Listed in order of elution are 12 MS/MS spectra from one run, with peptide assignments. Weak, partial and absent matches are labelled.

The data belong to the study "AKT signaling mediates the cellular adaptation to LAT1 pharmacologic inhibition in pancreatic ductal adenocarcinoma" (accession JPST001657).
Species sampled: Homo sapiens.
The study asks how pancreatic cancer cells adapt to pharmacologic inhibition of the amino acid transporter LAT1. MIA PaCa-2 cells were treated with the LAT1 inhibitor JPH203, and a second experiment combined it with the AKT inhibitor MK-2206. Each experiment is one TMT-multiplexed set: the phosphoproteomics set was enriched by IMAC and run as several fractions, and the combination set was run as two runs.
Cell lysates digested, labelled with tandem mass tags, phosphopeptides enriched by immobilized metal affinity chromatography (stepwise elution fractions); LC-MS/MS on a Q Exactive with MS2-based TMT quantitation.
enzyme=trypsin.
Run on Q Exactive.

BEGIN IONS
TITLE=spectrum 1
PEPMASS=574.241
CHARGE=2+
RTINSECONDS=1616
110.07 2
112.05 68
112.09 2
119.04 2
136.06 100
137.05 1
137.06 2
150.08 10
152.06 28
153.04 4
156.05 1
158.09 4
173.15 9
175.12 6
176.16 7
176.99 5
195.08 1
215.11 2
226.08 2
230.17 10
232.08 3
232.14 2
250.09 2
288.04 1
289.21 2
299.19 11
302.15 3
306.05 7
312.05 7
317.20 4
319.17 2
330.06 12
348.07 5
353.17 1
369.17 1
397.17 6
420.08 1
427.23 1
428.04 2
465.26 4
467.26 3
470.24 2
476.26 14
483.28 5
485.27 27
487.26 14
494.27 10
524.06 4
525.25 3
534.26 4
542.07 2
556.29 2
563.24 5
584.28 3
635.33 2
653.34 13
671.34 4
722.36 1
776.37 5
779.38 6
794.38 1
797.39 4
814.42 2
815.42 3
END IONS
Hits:
#1 [TMT6plex]-S[Phospho]PS[Phospho]PASGR [90%]
Formula: C38[13C]4H73N12[15N]O20P2 | Share of listed intensity explained: 16% | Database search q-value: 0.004
Assignments:
y5	487.26
y7-H3PO4	653.34
tag ion	230.17
y1	175.12
b1	397.17
b3-H3PO4	563.24
y1-NH3	158.09
parent-H3PO4++	525.25
y3-NH3	302.15
immonium R-NH3	112.09
y2	232.14
y3	319.17
y2-NH3	215.11
y6-H3PO4	556.29
y5-NH3	470.24
a1	369.17

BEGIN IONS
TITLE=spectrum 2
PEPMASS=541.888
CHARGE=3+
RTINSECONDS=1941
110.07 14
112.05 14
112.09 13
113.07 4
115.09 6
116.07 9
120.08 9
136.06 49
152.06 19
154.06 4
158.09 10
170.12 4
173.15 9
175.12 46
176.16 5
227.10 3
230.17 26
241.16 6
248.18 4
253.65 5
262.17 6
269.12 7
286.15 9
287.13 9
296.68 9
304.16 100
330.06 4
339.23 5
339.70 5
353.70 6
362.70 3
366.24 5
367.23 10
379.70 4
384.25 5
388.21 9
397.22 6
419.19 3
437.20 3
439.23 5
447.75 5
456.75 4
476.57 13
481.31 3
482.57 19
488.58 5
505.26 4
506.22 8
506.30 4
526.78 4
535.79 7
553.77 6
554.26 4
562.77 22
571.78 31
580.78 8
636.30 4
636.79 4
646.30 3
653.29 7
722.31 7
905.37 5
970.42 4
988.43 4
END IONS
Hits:
#1 [TMT6plex]-HRS[Phospho]NS[Phospho]FSDER [99%]
Formula: C57[13C]4H97N20[15N]O27P2 | Share of listed intensity explained: 47%
Assignments:
y2	304.16
y1	175.12
tag ion	230.17
immonium H	110.07
immonium R-NH3	112.09
y1-NH3	158.09
b1	367.23
y2-NH3	287.13
b3-H3PO4++	296.68
immonium F	120.08
y2-H2O	286.15
y4	506.22
y6-H3PO4	722.31
y5	653.29
b4-H3PO4++	353.70
b2++	262.17
a1	339.23
b2-NH3++	253.65
b2-NH3	506.30
b5-H3PO4++	437.20
y3	419.19

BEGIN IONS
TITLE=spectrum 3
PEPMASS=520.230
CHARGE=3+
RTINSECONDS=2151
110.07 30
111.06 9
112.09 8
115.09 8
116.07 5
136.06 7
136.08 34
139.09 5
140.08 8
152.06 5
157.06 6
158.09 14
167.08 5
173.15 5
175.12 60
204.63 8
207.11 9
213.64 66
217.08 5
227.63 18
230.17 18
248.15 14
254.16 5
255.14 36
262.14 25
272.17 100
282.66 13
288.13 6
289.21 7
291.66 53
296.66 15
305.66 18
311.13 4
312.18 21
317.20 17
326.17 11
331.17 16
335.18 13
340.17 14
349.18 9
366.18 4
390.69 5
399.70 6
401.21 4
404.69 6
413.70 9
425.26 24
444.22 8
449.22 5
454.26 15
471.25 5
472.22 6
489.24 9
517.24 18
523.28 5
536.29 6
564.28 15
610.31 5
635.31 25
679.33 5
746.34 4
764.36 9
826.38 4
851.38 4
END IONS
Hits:
#1 [TMT6plex]-SHS[Phospho]SSEAYEPR [95%]
Formula: C59[13C]4H97N17[15N]O26P | Share of listed intensity explained: 55% | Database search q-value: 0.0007
Assignments:
y2	272.17
y1	175.12
y2-NH3	255.14
immonium Y	136.08
immonium H	110.07
b3-H3PO4++	262.14
y5	635.31
b2++	227.63
tag ion	230.17
b4-H3PO4++	305.66
b1	317.20
b2	454.26
y4	564.28
y1-NH3	158.09
y6	764.36
b6-H3PO4++	413.70
b5-H3PO4++	349.18
immonium R-NH3	112.09
a1	289.21
b4-H3PO4	610.31
b7-H3PO4++	449.22
b3-H3PO4	523.28
y2-H2O	254.16
SE internal	217.08
y3	401.21
y7	851.38
b6-H3PO4	826.38
b3++	311.13
y6-H2O	746.34

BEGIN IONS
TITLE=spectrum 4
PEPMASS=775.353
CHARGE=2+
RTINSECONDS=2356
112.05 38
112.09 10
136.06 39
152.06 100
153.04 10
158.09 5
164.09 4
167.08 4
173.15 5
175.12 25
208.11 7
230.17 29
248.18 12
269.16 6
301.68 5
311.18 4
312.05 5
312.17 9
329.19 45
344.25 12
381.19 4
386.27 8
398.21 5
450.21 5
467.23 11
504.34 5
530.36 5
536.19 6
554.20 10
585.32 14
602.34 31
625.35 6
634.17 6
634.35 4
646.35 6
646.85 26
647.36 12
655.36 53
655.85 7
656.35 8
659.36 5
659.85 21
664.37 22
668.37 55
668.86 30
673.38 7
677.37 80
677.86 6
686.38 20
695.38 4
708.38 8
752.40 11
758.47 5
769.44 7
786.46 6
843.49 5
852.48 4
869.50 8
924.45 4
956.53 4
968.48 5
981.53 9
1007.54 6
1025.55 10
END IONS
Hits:
#1 [TMT6plex]-RTDALTS[Phospho]S[Phospho]PGR [60%]
#2 [TMT6plex]-RTDALT[Phospho]SS[Phospho]PGR [35%]
Positional isomers that this scan does not fully resolve.
Assignments for the first candidate:
y3	329.19
b3	602.34
tag ion	230.17
y1	175.12
b3-NH3	585.32
immonium R-NH3	112.09
y3-NH3	312.17
b1	386.27
b6-H2O	869.50
b4-NH3	656.35
b5-NH3	769.44
b4	673.38
b5	786.46
y1-NH3	158.09
a5	758.47
y4-H3PO4	398.21
y3-H2O	311.18
b7-H3PO4	956.53

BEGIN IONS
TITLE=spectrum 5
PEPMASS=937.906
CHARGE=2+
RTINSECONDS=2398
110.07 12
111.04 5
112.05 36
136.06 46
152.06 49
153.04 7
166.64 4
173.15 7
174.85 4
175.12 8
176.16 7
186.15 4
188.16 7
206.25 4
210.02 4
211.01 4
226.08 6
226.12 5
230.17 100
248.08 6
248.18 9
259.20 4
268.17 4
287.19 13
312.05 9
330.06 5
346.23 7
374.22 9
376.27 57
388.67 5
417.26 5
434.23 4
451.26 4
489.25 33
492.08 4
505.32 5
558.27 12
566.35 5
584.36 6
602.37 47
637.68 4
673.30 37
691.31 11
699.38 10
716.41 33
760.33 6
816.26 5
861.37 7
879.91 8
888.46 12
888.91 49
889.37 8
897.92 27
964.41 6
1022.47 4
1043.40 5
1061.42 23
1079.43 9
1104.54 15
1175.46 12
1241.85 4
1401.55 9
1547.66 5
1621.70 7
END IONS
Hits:
#1 [TMT6plex]-GSDS[Phospho]DSEGDNPEK[TMT6plex] [95%]
Formula: C66[13C]8H118N17[15N]2O35P | Share of listed intensity explained: 57% | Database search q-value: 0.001
Assignments:
tag ion	230.17
y1	376.27
parent-H3PO4++	888.91
y3	602.37
b5-H3PO4	673.30
b3	489.25
y4	716.41
b9-H3PO4	1061.42
y8	1104.54
b1	287.19
y6	888.46
b4-H3PO4	558.27
b10-H3PO4	1175.46
y4-NH3	699.38
b2	374.22
b12-H3PO4	1401.55
b7-H3PO4	889.37
a2	346.23
b6-H3PO4	760.33
y3-H2O	584.36
y2	505.32
a1	259.20

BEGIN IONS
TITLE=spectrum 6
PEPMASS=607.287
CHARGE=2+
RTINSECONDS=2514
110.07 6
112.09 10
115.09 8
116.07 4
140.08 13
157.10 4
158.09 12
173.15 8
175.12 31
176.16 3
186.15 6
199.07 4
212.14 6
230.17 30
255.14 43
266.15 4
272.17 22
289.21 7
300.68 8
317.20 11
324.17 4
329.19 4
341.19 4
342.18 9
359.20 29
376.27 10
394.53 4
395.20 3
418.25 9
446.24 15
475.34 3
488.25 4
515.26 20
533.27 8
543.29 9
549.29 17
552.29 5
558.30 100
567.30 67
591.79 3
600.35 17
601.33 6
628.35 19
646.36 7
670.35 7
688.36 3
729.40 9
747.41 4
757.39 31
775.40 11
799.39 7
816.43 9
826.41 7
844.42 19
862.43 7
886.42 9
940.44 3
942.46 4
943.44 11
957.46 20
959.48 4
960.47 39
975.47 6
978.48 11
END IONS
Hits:
#1 [TMT6plex]-SES[Phospho]LESPR [95%]
Formula: C44[13C]4H82N12[15N]O21P | Share of listed intensity explained: 53%
Assignments:
parent-H3PO4++	558.30
y2-NH3	255.14
b5-H3PO4	757.39
y1	175.12
tag ion	230.17
y3	359.20
y2	272.17
b3-H3PO4	515.26
b4-H3PO4	628.35
b6-H3PO4	844.42
b2	446.24
y1-NH3	158.09
b1	317.20
immonium R-NH3	112.09
a2	418.25
y3-NH3	342.18
a1	289.21
y7-H3PO4	799.39
y6-H3PO4	670.35
y5	601.33
y3-H2O	341.19
y4	488.25

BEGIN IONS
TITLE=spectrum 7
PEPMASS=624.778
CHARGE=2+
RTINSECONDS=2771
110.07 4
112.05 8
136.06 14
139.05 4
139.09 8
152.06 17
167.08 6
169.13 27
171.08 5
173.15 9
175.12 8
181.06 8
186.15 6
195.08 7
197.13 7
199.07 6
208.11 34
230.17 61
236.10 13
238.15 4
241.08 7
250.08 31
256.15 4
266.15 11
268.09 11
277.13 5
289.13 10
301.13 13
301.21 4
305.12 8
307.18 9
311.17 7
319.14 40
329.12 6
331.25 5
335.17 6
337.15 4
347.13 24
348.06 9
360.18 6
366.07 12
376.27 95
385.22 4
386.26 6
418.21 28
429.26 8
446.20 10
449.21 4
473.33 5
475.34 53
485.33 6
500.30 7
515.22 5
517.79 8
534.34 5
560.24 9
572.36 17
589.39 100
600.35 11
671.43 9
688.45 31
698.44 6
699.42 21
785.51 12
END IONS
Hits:
#1 [Acetyl]-SS[Phospho]S[Phospho]PVNVK[TMT6plex] [55%]
#2 [Acetyl]-S[Phospho]SS[Phospho]PVNVK[TMT6plex] [40%]
Positional isomers that this scan does not fully resolve.
Assignments for the first candidate:
y3	589.39
y1	376.27
tag ion	230.17
y2	475.34
y4	688.45
y3-NH3	572.36
y5	785.51
b3-H3PO4	366.07
y4-NH3	671.43
PVN internal	311.17
b2-H3PO4	199.07

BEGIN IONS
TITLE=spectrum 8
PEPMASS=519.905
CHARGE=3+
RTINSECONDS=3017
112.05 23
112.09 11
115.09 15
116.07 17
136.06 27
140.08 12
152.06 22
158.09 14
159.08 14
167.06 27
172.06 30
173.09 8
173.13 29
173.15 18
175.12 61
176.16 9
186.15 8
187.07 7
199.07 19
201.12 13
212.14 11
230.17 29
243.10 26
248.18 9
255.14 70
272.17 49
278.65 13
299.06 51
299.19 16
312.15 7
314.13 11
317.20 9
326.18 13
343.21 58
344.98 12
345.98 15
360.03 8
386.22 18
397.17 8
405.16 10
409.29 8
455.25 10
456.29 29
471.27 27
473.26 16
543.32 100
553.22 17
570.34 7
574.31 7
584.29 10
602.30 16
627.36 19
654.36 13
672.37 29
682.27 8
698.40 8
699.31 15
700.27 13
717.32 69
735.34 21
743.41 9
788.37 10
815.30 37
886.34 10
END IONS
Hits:
#1 [TMT6plex]-SS[Phospho]SEDAESLAPR [55%]
#2 [TMT6plex]-S[Phospho]SSEDAESLAPR [40%]
Positional isomers that this scan does not fully resolve.
Assignments for the first candidate:
y5	543.32
y2-NH3	255.14
b5-H3PO4	717.32
y1	175.12
y3	343.21
y2	272.17
b5	815.30
y6	672.37
y4	456.29
SL-CO internal	173.13
tag ion	230.17
b2-H3PO4	386.22
b3-H2O	553.22
b4-H3PO4	602.30
b3-H3PO4	473.26
y1-NH3	158.09
DA-CO internal	159.08
y3-NH3	326.18
SL internal	201.12
y6-H2O	654.36
b4	700.27
immonium R-NH3	112.09
b6-H3PO4	788.37
b6	886.34
b1	317.20
y7	743.41
b4-H2O	682.27
DA internal	187.07

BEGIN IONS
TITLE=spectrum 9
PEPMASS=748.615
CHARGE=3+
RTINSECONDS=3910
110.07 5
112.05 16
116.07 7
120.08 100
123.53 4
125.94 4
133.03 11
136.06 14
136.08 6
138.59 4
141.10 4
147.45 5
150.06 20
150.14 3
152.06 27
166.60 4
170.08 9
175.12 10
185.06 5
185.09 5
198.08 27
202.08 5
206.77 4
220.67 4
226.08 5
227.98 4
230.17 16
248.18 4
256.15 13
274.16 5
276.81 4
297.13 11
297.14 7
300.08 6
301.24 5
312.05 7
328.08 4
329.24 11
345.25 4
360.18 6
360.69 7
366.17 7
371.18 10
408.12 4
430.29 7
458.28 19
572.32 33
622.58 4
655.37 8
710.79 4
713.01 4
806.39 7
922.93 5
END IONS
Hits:
#1 [TMT6plex]-VENM[Oxidation]SSNQDGNDS[Phospho]DEFM [45%]
#2 [TMT6plex]-VENM[Oxidation]SS[Phospho]NQDGNDSDEFM [40%]
Positional isomers that this scan does not fully resolve.
Assignments for the first candidate:
immonium F	120.08
b3	572.32
y1	150.06
b2	458.28
tag ion	230.17
y2	297.13
b1	329.24
b4-CH4SO	655.37
a2	430.29
b5	806.39
a1	301.24

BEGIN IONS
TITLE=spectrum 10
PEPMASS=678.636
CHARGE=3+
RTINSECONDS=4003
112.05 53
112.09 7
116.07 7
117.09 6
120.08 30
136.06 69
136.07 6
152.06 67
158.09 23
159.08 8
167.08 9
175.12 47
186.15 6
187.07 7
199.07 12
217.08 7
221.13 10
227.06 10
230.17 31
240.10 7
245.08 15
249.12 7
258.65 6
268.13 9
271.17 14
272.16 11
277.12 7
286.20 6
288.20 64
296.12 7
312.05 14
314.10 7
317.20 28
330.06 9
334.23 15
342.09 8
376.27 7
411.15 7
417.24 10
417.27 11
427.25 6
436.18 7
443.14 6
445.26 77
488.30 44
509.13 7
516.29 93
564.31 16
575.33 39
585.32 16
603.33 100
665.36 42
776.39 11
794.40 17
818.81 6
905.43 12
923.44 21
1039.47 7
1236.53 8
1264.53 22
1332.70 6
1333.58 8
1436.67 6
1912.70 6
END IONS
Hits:
#1 [TMT6plex]-SQASPS[Phospho]EDEETFELR [98%]
Formula: C79[13C]4H130N20[15N]O36P | Share of listed intensity explained: 67% | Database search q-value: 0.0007
Assignments:
b4	603.33
b3	516.29
b2	445.26
y2	288.20
y1	175.12
a3	488.30
y5	665.36
a4	575.33
tag ion	230.17
immonium F	120.08
b1	317.20
y1-NH3	158.09
y7	923.44
y6	794.40
b4-H2O	585.32
y4	564.31
ED internal	245.08
y2-NH3	271.17
y7-H2O	905.43
a2	417.27
y6-H2O	776.39
TF-CO internal	221.13
ED-H2O internal	227.06
y3	417.24
AS internal	159.08
y10-H3PO4	1236.53
y11-H3PO4	1333.58
immonium R-NH3	112.09
FE internal	277.12
TF internal	249.12
ED-CO internal	217.08
PS[Phospho]ED internal	509.13
b2-H2O	427.25

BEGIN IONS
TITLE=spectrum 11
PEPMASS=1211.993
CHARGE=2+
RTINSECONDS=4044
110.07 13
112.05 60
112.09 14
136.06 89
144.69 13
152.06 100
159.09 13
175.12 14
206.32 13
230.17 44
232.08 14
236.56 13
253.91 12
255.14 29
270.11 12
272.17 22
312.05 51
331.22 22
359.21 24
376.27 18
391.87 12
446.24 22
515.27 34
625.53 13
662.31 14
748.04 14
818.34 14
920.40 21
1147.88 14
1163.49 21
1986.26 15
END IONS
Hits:
#1 [TMT6plex]-ESSEEEYDS[Phospho]GVEEEGWPR [60%]
#2 [TMT6plex]-ESSEEEY[Phospho]DSGVEEEGWPR [30%]
Positional isomers that this scan does not fully resolve.
Assignments for the first candidate:
tag ion	230.17
y4	515.27
y2-NH3	255.14
b1	359.21
y2	272.17
b2	446.24
a1	331.22
b6	920.40
immonium R-NH3	112.09
y1	175.12
b4	662.31
immonium W	159.09

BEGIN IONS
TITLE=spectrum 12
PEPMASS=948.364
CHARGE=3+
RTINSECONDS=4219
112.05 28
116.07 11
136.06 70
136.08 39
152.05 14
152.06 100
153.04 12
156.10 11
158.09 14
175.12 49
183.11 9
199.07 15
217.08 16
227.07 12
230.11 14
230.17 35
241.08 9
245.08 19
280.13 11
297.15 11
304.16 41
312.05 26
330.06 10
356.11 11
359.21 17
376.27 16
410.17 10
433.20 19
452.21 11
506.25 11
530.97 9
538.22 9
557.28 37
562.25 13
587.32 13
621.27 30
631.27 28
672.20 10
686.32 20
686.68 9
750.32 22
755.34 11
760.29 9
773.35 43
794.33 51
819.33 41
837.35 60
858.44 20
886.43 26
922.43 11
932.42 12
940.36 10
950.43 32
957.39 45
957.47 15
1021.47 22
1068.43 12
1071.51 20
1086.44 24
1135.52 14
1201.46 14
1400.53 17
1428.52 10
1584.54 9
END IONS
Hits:
#1 [TMT6plex]-EM[Oxidation]DESLANLS[Phospho]EDEYYS[Phospho]EEER [99%]
Formula: C108[13C]4H170N25[15N]O54P2S | Share of listed intensity explained: 62%
Assignments:
b5	837.35
y6-H3PO4	794.33
y1	175.12
y7-H3PO4	957.39
b5-CH4SO	773.35
b5-H2O	819.33
y2	304.16
immonium Y	136.08
b3-CH4SO	557.28
tag ion	230.17
b6	950.43
b3	621.27
y5-H3PO4	631.27
b6-CH4SO	886.43
y8-H3PO4	1086.44
b4	750.32
b7	1021.47
b8-CH4SO	1071.51
b4-CH4SO	686.32
y3	433.20
DE internal	245.08
b1	359.21
ES internal	217.08
ES-H2O internal	199.07
b7-CH4SO	957.47
y9-H3PO4	1201.46
y1-NH3	158.09
b8	1135.52
y4	562.25
b6-H2O	932.42
DE-H2O internal	227.07
b2	506.25
a6	922.43